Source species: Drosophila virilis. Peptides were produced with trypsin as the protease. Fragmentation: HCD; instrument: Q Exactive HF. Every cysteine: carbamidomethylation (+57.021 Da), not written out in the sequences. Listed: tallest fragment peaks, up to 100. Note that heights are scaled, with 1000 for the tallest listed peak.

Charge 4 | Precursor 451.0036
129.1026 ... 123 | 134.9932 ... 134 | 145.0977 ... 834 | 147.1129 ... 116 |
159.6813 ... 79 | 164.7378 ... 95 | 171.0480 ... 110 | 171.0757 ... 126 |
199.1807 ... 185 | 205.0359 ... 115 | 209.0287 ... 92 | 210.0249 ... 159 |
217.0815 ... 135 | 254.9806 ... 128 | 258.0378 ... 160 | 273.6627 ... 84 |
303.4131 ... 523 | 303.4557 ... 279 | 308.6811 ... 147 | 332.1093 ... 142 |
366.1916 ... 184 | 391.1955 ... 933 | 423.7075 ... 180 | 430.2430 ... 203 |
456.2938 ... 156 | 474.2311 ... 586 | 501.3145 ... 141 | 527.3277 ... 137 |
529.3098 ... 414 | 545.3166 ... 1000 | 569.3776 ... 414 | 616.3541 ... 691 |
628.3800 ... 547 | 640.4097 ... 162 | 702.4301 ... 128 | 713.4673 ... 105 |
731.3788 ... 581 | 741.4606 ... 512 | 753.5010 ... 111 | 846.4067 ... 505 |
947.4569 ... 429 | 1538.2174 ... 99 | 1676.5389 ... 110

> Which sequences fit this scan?
TATRVVLLTDDAGNRAK
How sure: 99%

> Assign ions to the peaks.
147.1129 is y1 | 545.3166 is y5 | 616.3541 is y6 | 308.6811 is y6^2+ | 731.3788 is y7 | 366.1916 is y7^2+ | 846.4067 is y8 | 423.7075 is y8^2+ | 947.4569 is y9 | 474.2311 is y9^2+ | 430.2430 is b4 | 529.3098 is b5 | 628.3800 is b6 | 741.4606 is b7 | 129.1026 is y1-H2O | 145.0977 is a2 | 501.3145 is a5 | 713.4673 is a7 | 217.0815 is int TD | 332.1093 is int TDD | 456.2938 is int TRVV

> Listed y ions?
y1, y5, y6, y7, y8 and y9.

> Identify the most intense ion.
The annotation at m/z 545.3166 is y5, which stands for the last 5 residues (GNRAK), charge 1+.